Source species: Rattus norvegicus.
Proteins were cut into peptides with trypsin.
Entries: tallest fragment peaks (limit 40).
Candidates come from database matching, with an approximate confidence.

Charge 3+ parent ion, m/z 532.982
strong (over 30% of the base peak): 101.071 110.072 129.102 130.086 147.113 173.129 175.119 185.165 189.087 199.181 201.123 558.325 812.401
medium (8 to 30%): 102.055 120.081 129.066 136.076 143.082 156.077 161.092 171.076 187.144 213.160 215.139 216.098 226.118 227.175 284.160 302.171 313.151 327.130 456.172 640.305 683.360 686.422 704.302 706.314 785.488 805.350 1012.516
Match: LLQSGAELVKPGASVK
Conf.: 90%
Intensity explained: 41%
Cleavages seen: 5 of 15
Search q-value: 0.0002
Source protein: Ig-like domain-containing protein (A0ABK0L3B2)
Neutral mass: 1595.924 Da
Fragment annotation:
ion	m/z
imm(Q)	101.071
imm(E)	102.055
y1-H2O	129.102
y1-NH3	130.086
y1	147.113
a2	199.181
internal-SGA	216.098
internal-PGA	226.118
b2	227.175
internal-PGAS	313.151
y6	558.325
y7	686.422
y8	785.488